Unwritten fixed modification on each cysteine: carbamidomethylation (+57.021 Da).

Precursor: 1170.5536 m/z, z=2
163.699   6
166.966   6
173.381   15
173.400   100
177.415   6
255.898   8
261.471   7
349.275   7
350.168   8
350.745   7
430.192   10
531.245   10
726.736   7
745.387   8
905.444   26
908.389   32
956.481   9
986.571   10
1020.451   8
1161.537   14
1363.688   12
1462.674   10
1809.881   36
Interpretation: ATQETPSFDFDDLKQ(deam)EVVNR
Chance of being right: 65%
Other contenders: ATQETPSFDFDDLKQEVVN(deam)R (prob. 20%)
The site of the modification is ambiguous.
Source protein: Uncharacterized protein (FEAC_02510, A0A0D8FY44)
Protein positions: 2-21
Taxon: Ferrimicrobium acidiphilum
Observed mass: 2339.093 Da
What each peak is, assuming the first: 430.19 (b4); 531.25 (b5); 745.39 (y6); 905.44 (y15^2); 986.57 (y8); 1363.69 (y11); 1809.88 (y15)

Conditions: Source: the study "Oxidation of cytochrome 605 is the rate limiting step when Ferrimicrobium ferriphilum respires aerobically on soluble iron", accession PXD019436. Biological source: Ferrimicrobium acidiphilum DSM 19497. Sample conditions: run type: fraction series; strain: DSM 19497; material: cells; fraction: basic reverse phase fraction 07. Digestion protease: trypsin. MS/MS on Orbitrap Fusion, fragmentation by HCD.